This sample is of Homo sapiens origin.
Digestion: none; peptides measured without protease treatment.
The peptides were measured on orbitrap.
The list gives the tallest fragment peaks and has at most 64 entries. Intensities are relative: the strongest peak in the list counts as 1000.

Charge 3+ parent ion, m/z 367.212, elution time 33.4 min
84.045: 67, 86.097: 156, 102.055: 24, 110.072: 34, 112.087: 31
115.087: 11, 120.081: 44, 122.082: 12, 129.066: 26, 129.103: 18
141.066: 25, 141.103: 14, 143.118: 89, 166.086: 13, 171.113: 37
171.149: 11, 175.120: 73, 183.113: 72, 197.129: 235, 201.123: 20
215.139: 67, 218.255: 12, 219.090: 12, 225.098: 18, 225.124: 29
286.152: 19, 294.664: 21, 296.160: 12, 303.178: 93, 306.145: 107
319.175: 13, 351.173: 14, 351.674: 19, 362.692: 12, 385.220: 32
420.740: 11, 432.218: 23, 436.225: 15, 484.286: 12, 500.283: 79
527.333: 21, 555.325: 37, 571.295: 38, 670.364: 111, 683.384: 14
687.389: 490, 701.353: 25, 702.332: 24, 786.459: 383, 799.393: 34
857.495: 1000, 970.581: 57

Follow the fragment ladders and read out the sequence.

From precursor m/z 367.212 and charge 3+, the neutral mass comes to 1098.614 Da.

y series, C-terminal residue first, counted from water plus a proton (19.018):
y1 175.120: +156.102 = R
y2 303.178: +128.058 = Q
y3 432.218: +129.040 = E
y5 687.389: +255.171 = a gap that fits R + V (order open)
y6 786.459: +99.070 = V
y7 857.495: +71.036 = A
y8 970.581: +113.086 = L/I
Final y -> MH+: 129.04 = E

That gives ELAV[gap 255.171]EQR; these steps do not settle the rest. L = Leu or Ile.

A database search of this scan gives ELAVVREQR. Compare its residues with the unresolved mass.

255.171 = VR (calculated 255.170)
Peptide mass: 1098.615 Da (calculated).

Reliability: 99%
Ion assignments:
- imm E-H2O, 84.045
- imm L/I, 86.097
- a1, 102.055
- imm R-NH3, 112.087
- AV-CO internal, 143.118
- AV internal, 171.113
- y1, 175.120
- a2, 215.139
- b2-H2O, 225.124
- y2-NH3, 286.152
- y4++, 294.664
- b3-H2O, 296.160
- y2, 303.178
- y6-NH3++, 385.220
- y7-NH3++, 420.740
- y3, 432.218
- VVRE internal, 484.286
- y4-NH3, 571.295
- y5-NH3, 670.364
- y5, 687.389
- y6, 786.459
- y7, 857.495
- y8, 970.581